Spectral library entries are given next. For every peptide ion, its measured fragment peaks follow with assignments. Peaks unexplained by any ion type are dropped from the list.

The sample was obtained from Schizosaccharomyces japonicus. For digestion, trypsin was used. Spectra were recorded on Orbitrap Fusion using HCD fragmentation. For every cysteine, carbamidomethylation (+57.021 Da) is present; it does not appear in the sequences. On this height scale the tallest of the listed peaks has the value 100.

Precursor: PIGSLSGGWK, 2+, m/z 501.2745
129.102/1% <y1-H2O>; 147.112/1% <y1>; 159.091/1% <Imm-W>; 183.149/36% <a2>; 211.144/8% <b2>; 268.165/2% <b3>;
333.192/3% <y2>; 355.199/1% <b4>; 390.212/3% <y3>; 447.234/5% <y4>; 534.267/9% <y5>; 647.353/5% <y6>;
734.384/6% <y7>; 773.390/4% <y8-H2O>; 791.405/100% <y8>; 886.475/1% <y9-H2O>; 904.488/30% <y9>
Estimated confidence: 0.99

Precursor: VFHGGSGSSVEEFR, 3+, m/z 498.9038
120.080/3% <Imm-F>; 175.118/6% <y1>; 305.160/3% <y2-NH3>; 322.187/18% <y2>; 384.202/7% <b3>; 399.680/3% <b9-H2O²⁺>;
441.224/2% <b4>; 451.229/22% <y3>; 562.261/14% <y4-H2O>; 580.271/100% <y4>; 585.275/3% <b6>; 624.286/3% <b7-H2O>;
642.298/9% <b7>; 679.339/20% <y5>; 711.319/13% <b8-H2O>; 729.329/11% <b8>; 766.371/11% <y6>; 788.367/3% <a9>;
798.350/35% <b9-H2O>; 816.360/18% <b9>; 897.420/4% <b10-H2O>; 915.431/2% <b10>
Estimated confidence: 0.99

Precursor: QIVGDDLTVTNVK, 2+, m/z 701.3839
147.112/8% <y1>; 214.155/35% <a2>; 242.149/19% <b2>; 272.123/10% <int VGD>; 324.190/10% <b3-NH3>; 387.151/13% <int VGDD>;
461.271/23% <y4>; 495.250/12% <b5-H2O>; 560.348/10% <y5>; 661.389/27% <y6>; 692.376/100% <precursor-H2O²⁺>; 774.477/20% <y7>;
889.501/31% <y8>; 1004.516/18% <y9>; 1061.546/95% <y10>; 1160.617/73% <y11>
Estimated confidence: 0.99